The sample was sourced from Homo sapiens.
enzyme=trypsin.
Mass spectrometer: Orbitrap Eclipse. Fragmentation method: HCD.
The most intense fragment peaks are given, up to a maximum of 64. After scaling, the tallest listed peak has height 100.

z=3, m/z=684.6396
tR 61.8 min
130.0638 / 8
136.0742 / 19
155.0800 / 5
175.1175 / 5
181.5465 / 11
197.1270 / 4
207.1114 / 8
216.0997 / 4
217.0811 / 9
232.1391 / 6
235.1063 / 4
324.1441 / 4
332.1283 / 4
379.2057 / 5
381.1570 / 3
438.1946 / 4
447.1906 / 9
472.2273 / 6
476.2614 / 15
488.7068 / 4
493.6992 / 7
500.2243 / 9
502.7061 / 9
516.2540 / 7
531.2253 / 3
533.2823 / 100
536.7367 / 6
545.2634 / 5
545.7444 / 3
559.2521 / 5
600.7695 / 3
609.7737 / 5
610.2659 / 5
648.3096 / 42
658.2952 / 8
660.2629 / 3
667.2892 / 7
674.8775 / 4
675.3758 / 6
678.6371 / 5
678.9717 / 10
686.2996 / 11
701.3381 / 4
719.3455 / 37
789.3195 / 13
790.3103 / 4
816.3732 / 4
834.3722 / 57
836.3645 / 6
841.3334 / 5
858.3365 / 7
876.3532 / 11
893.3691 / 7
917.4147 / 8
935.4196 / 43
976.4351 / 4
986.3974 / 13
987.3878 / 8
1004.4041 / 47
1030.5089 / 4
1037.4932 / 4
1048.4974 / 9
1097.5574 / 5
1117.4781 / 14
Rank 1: YAQHWCSQLTDADGPFGR
P(correct): 99%
Also possible: -
Molecular formula: C90H126N26O28S
Theoretical neutral mass: 2050.8956 Da
Explained intensity: 83%
Backbone bonds with an ion: 15 of 17
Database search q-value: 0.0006
Protein match: Mucin-5AC (MUC5AC, P98088)
Position in protein: 626-643
Species: Homo sapiens
Observed mass: 2050.897 Da
Order not shown by the fragments: Y1-A2, Q3-H4
Assignments: 136.0742 [imm(Y)], 155.0800 [int GP], 175.1175 [y1], 207.1114 [a2], 216.0997 [int SQ], 217.0811 [int TD], 232.1391 [y2], 235.1063 [b2], 324.1441 [int HW], 379.2057 [y3], 472.2273 [a4], 476.2614 [y4], 493.6992 [b8-H2O++], 500.2243 [b4], 502.7061 [b8++], 516.2540 [y5-NH3], 533.2823 [y5], 559.2521 [b9++], 600.7695 [b10-H2O++], 609.7737 [b10++], 648.3096 [y6], 667.2892 [b11++], 678.6371 [parent-H2O+++], 678.9717 [parent-NH3+++], 686.2996 [b5], 701.3381 [y7-H2O], 719.3455 [y7], 789.3195 [b6], 816.3732 [y8-H2O], 834.3722 [y8], 836.3645 [y15-H2O++], 858.3365 [b7-H2O], 876.3532 [b7], 917.4147 [y9-H2O], 935.4196 [y9], 986.3974 [b8-H2O], 987.3878 [b8-NH3], 1004.4041 [b8], 1030.5089 [y10-H2O], 1048.4974 [y10], 1117.4781 [b9]